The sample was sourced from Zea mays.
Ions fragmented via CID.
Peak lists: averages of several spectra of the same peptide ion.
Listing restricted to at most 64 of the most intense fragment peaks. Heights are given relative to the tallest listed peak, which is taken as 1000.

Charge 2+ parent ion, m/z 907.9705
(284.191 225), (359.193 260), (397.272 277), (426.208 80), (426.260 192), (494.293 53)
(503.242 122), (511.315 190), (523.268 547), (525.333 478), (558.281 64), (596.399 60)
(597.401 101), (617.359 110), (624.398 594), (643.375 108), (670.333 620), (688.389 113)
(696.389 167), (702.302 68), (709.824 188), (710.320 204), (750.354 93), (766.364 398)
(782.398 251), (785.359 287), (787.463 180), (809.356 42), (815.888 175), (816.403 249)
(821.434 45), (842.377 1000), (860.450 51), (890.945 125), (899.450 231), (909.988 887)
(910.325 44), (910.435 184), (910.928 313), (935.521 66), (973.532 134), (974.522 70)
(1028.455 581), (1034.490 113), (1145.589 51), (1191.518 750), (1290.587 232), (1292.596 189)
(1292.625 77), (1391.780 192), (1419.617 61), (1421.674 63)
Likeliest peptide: LAVLQVYWGDFPNHR
Certainty: 99%
Runners-up: none in contention
Modifications: none; Monoisotopic mass: 1813.9264 Da; Bonds covered: 11 of 14; Order taken from the database: L1-A2, N13-R15
Peak assignments: 426.208 (y3); 523.268 (y4); 670.333 (y5); 785.359 (y6); 842.377 (y7); 1028.455 (y8); 1191.518 (y9); 1290.587 (y10); 709.824 (y11^2); 766.364 (y12^2); 815.888 (y13^2); 284.191 (b3); 397.272 (b4); 525.333 (b5); 624.398 (b6); 787.463 (b7); 973.532 (b8); 1145.589 (b10); 596.399 (a6); 899.450 (precursor-NH3^2); 710.320 (y11^2 13C); 816.403 (y13^2 13C); 974.522 (b8 13C)